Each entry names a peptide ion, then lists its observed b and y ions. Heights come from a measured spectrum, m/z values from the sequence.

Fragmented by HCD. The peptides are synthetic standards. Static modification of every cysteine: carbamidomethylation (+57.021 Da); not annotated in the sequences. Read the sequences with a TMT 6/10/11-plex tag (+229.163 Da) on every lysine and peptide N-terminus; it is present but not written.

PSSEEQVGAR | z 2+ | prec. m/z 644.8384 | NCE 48
175.119 : 100.0 y1
630.330 : 61.0 b4
759.372 : 60.0 b5
887.431 : 34.0 b6
530.305 : 32.0 y5
659.347 : 27.0 y6
414.255 : 22.0 b2
501.287 : 20.0 b3
303.178 : 18.0 y3
962.454 : 13.0 y9
246.156 : 12.0 y2
875.422 : 11.0 y8
1114.558 : 10.0 b9
402.246 : 9.0 y4

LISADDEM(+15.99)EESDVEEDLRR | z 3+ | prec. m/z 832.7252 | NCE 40
175.119 : 100.0 y1
844.461 : 86.0 b6
343.254 : 84.0 b1
222.656 : 69.0 y3++
456.338 : 59.0 b2
458.746 : 52.0 y7++
729.434 : 51.0 b5
973.504 : 43.0 b7
543.370 : 36.0 b3
444.304 : 29.0 y3
614.407 : 23.0 b4
280.169 : 15.0 y4++
344.690 : 15.0 y5++
559.775 : 12.0 y9++
516.259 : 7.0 y8++
624.297 : 7.0 y10++
916.485 : 7.0 y7
409.212 : 6.0 y6++
559.331 : 6.0 y4
688.374 : 5.0 y5
688.818 : 5.0 y11++
817.416 : 5.0 y6
331.220 : 4.0 y2
1031.512 : 3.0 y8
1118.544 : 3.0 y9
1120.539 : 3.0 b8
166.114 : 2.0 y2++
1247.586 : 1.0 y10
1249.582 : 1.0 b9

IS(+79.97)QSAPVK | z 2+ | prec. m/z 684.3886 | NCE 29
572.397 : 100.0 y3
376.276 : 67.0 y1
343.254 : 50.0 b1
643.434 : 37.0 y4
730.466 : 31.0 y5
858.525 : 30.0 y6
510.253 : 15.0 b2
796.380 : 12.0 b5
725.343 : 6.0 b4
475.344 : 5.0 y2
638.311 : 5.0 b3
992.502 : 5.0 b7
1025.523 : 4.0 y7

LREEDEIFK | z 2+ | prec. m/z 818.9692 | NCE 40
872.468 : 100.0 b5
376.276 : 42.0 y1
523.344 : 30.0 y2
765.471 : 30.0 y4
1001.510 : 24.0 b6
343.254 : 18.0 b1
757.441 : 18.0 b4
499.355 : 13.0 b2
636.428 : 13.0 y3
1261.663 : 9.0 b8
628.398 : 7.0 b3
880.498 : 7.0 y5
1138.583 : 7.0 y7
501.259 : 6.0 b6++
1009.540 : 6.0 y6
1114.594 : 6.0 b7
436.737 : 5.0 b5++
647.846 : 3.0 y8++
557.801 : 1.0 b7++
1294.684 : 1.0 y8

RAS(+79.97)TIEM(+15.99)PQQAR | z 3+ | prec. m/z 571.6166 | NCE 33
599.326 : 100.0 y5
484.244 : 73.0 b6++
557.762 : 44.0 b7++
175.119 : 30.0 y1
419.723 : 27.0 b5++
875.404 : 27.0 y7
312.657 : 23.0 b3++
746.361 : 23.0 y6
300.167 : 22.0 y5++
374.215 : 9.0 y3
246.156 : 7.0 y2
193.639 : 6.0 b1++
229.158 : 6.0 b2++
373.684 : 6.0 y6++
502.273 : 6.0 y4
988.488 : 6.0 y8
670.318 : 5.0 b9++
363.181 : 4.0 b4++
1089.536 : 4.0 y9
438.206 : 2.0 y7++
725.354 : 2.0 b4
769.865 : 2.0 b11++

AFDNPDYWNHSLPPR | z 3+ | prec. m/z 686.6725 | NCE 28
369.224 : 100.0 y3
889.425 : 78.0 b6
569.341 : 63.0 y5
585.296 : 52.0 y9++
788.855 : 42.0 b11++
353.703 : 40.0 y6++
706.399 : 39.0 y6
563.303 : 37.0 b3
820.442 : 35.0 y7
1052.489 : 34.0 b7
845.397 : 28.0 b12++
482.309 : 24.0 y4
503.764 : 23.0 y8++
745.339 : 21.0 b10++
175.119 : 19.0 y1
1006.522 : 18.0 y8
410.725 : 16.0 y7++
691.336 : 16.0 y11++
1352.611 : 14.0 b9
748.357 : 10.0 y12++
1169.585 : 9.0 y9
1238.568 : 9.0 b8
272.172 : 8.0 y2
1284.612 : 8.0 y10
301.207 : 6.0 b1

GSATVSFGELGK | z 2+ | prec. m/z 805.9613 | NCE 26
966.546 : 100.0 y7
645.377 : 77.0 b5
732.445 : 74.0 y5
1065.541 : 65.0 b9
433.297 : 50.0 y2
879.477 : 49.0 b7
546.381 : 42.0 y3
546.308 : 35.0 b4
1178.625 : 33.0 b10
445.261 : 31.0 b3
376.276 : 26.0 y1
1166.662 : 24.0 y9
374.224 : 18.0 b2
1235.647 : 17.0 b11
287.192 : 14.0 b1
1324.731 : 14.0 y11
936.499 : 13.0 b8
1237.699 : 11.0 y10
675.424 : 9.0 y4

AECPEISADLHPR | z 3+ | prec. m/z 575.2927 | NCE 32
590.281 : 100.0 b3
795.411 : 85.0 y7
816.376 : 72.0 b5
522.315 : 28.0 y4
272.172 : 26.0 y2
708.379 : 25.0 y6
908.495 : 25.0 y8
637.342 : 22.0 y5
430.250 : 17.0 b2
409.231 : 12.0 y3
398.209 : 8.0 y7++
175.119 : 7.0 y1
929.460 : 7.0 b6
1202.556 : 5.0 b9
354.693 : 4.0 y6++
205.119 : 3.0 y3++
261.661 : 3.0 y4++
301.207 : 3.0 b1
319.174 : 3.0 y5++
454.751 : 3.0 y8++
1037.537 : 3.0 y9
567.799 : 2.0 y10++
1016.492 : 2.0 b7
1315.640 : 2.0 b10
687.333 : 1.0 b4
1134.590 : 1.0 y10

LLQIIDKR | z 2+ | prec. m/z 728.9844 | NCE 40
532.377 : 100.0 y2
343.254 : 44.0 b1
584.397 : 37.0 b3
925.592 : 34.0 b6
456.338 : 25.0 b2
697.481 : 18.0 b4
1114.715 : 18.0 y7
175.119 : 15.0 y1
810.565 : 8.0 b5
1001.630 : 8.0 y6
873.572 : 6.0 y5
647.404 : 5.0 y3
760.488 : 5.0 y4
641.929 : 3.0 b7++
557.861 : 1.0 y7++

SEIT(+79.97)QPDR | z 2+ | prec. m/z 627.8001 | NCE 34
175.119 : 100.0 y1
387.199 : 35.0 y3
446.245 : 29.0 b2
515.257 : 28.0 y4
559.329 : 17.0 b3
317.202 : 10.0 b1
290.146 : 1.0 y2
1080.481 : 1.0 b7

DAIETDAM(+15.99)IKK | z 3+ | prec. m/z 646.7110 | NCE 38
345.197 : 100.0 b1
874.436 : 73.5 b6
376.276 : 71.4 y1
416.234 : 71.4 b2
532.849 : 61.2 y5++
529.318 : 57.1 b3
658.361 : 42.8 b4
423.812 : 32.6 y3++
367.270 : 26.5 y2++
733.534 : 16.3 y2
945.473 : 14.3 b7
640.886 : 10.2 y7++
846.618 : 8.2 y3
705.407 : 6.1 y8++
781.929 : 6.1 b10++
797.468 : 6.1 y10++
497.330 : 4.1 y4++
590.362 : 4.1 y6++
761.949 : 4.1 y9++
1092.508 : 2.0 b8

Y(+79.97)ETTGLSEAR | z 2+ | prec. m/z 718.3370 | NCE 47
246.156 : 100.0 y2
175.119 : 89.0 y1
473.200 : 29.0 b1
602.242 : 25.0 b2
861.359 : 25.0 b5
462.231 : 11.0 y4
632.336 : 11.0 y6
703.290 : 9.0 b3
375.199 : 8.0 y3
733.384 : 8.0 y7
834.432 : 8.0 y8
963.474 : 7.0 y9
804.338 : 5.0 b4
974.443 : 5.0 b6
575.315 : 2.0 y5
1261.555 : 2.0 b9

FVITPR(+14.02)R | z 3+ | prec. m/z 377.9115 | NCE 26
378.248 : 100.0 y6++
476.307 : 10.0 b2
589.391 : 5.0 b3
175.119 : 4.0 y1
377.239 : 4.0 b1
442.288 : 3.0 y3
479.308 : 2.0 b6++
221.648 : 1.0 y3++
690.439 : 1.0 b4